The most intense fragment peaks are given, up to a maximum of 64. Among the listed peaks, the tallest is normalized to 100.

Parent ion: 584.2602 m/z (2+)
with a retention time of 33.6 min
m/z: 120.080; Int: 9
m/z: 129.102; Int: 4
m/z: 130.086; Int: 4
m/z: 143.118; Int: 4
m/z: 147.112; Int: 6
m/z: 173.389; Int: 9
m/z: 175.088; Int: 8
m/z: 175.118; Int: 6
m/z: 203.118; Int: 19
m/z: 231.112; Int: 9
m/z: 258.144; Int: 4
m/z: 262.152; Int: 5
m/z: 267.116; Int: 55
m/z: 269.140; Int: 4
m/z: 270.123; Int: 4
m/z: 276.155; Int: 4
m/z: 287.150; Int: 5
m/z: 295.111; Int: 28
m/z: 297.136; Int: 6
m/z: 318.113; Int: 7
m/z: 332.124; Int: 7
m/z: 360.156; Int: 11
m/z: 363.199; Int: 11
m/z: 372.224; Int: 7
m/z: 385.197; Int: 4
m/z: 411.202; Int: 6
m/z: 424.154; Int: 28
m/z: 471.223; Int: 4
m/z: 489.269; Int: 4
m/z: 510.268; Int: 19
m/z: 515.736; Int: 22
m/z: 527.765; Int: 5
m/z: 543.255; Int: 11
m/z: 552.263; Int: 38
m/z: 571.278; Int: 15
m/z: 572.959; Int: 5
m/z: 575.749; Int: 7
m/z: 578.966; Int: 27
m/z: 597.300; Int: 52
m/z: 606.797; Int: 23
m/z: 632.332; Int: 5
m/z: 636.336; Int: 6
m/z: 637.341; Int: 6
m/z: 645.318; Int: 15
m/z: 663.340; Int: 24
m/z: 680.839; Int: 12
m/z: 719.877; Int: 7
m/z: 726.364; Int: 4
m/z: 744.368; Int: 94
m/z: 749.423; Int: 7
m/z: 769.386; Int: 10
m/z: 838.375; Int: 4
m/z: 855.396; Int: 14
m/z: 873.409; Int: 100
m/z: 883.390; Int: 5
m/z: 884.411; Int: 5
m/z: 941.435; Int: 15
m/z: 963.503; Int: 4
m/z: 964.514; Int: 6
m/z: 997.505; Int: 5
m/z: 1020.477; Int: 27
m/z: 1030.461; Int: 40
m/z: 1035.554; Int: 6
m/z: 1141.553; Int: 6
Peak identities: [(175.12, "y(1)"), (262.15, "y(2)"), (363.20, "y(3)"), (510.27, "y(4)"), (597.30, "y(5)"), (744.37, "y(6)"), (873.41, "y(7)"), (1020.48, "y(8)"), (295.11, "b(2)"), (424.15, "b(3)"), (726.36, "y(6)-H2O"), (855.40, "y(7)-H2O"), (231.11, "b(2)-CH4SO"), (360.16, "b(3)-CH4SO"), (267.12, "a(2)"), (552.26, "precursor-CH4SO(2+)"), (575.75, "precursor-NH3(2+)"), (120.08, "immonium F")]
Call: M[Oxidation]FEFSFTSR
Est. probability: 0.99
Chemical formula: C53H74N12O16S
Calculated mass: 1166.5066 Da
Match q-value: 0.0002
Observed mass: 1166.506 Da
Order not shown by the fragments: none
Apparently also in the isolation window: QWILASLGDHADAVEK, charge 3, m/z 584.97; its peaks: y(1) 147.11, y(2) 276.16, y(7) 769.39, y(8) 884.41, y(9) 941.44, y(11) 1141.55

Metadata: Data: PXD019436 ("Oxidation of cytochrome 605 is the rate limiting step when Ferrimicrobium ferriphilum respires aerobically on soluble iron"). Species sampled: Ferrimicrobium acidiphilum DSM 19497. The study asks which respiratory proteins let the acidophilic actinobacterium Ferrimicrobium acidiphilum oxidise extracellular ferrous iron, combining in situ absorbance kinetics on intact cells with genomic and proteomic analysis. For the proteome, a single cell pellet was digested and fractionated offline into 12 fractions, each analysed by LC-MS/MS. The sample: run type: fraction series; strain: DSM 19497; material: cells; fraction: basic reverse phase fraction 11. Cleavage enzyme: trypsin. Fragmentation was carried out by HCD, with Orbitrap Fusion as the instrument.